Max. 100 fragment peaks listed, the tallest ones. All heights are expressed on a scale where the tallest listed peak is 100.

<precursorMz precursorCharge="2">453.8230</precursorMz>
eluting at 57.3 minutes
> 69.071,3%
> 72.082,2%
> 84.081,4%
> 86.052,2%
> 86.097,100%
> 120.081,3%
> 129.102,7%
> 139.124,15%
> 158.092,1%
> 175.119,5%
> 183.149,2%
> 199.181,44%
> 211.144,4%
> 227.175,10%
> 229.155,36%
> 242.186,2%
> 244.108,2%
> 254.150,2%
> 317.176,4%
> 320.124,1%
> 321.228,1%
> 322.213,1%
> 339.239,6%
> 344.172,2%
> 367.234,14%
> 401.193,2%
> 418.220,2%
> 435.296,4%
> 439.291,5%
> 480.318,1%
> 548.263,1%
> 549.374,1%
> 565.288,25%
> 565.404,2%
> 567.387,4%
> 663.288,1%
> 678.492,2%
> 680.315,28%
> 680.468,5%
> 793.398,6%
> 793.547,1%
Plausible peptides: {"IIIKPLPL": 0.99}
Precursor error: +0.1 ppm
Backbone bonds with an ion: 6 of 7
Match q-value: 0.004
Precursor neutral mass: 905.631 Da
Stretches of unproven order: P7-L8
What each peak is: imm. K-NH3 = 84.081, imm. L/I = 86.097, a2 = 199.181, y2-H2O = 211.144, b2 = 227.175, y2 = 229.155, int(IK) = 242.186, int(IKP) = 339.239, y4 = 439.291, b5 = 565.404, y5 = 567.387, b6 = 678.492, y6 = 680.468, y7 = 793.547

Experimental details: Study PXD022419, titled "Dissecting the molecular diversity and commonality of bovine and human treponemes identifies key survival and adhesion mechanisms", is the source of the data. The sample: organism: Treponema phagedenis; material: cell pellet. The digest was prepared with trypsin. Spectra were acquired on Q Exactive.